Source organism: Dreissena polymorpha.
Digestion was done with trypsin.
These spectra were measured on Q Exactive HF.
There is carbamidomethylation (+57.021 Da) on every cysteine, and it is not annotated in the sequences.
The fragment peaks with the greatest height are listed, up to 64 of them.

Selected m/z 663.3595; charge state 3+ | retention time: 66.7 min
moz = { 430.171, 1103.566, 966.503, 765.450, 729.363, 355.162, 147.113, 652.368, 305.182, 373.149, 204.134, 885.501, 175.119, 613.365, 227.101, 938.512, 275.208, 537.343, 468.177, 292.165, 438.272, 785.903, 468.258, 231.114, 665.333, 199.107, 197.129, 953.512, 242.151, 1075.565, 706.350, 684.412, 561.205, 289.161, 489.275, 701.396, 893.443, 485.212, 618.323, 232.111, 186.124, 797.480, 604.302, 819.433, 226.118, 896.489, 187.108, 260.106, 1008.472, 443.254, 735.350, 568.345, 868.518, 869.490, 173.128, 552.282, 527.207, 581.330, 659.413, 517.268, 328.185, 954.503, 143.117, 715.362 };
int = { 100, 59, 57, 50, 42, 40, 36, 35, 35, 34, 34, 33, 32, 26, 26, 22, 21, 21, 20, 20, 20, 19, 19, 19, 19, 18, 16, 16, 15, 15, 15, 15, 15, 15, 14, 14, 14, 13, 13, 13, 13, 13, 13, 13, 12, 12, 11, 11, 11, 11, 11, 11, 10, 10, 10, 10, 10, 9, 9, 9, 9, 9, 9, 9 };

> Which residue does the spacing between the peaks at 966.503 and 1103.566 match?
Here the gap is 137.063, a match for histidine (H) with its residue mass of 137.059.

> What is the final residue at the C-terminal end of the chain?
Lysine, K.

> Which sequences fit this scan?
1) TGIYRDLFHPEQLITGK [very strong]

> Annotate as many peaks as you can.
147.11 [y1], 186.12 [y2-H2O], 187.11 [y2-NH3], 204.13 [y2], 305.18 [y3], 355.16 [int(PEQ)], 443.25 [y8++], 552.28 [b9++], 581.33 [int(PEQLI)], 659.41 [y6], 665.33 [b11++], 706.35 [b6], 729.36 [b12++], 785.90 [b13++], 819.43 [b7], 885.50 [y8], 938.51 [a8], 966.50 [b8], 1075.57 [a9], 1103.57 [b9]

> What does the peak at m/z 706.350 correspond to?
The annotation at m/z 706.350 is b6, which stands for the first 6 residues (TGIYRD), charge 1+.

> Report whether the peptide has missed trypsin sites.
Cleavage was missed after R5, for a total of 1.

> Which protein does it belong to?
Tubulin alpha chain (DPMN_058801, A0A9D4C2S2), residues 80 to 96.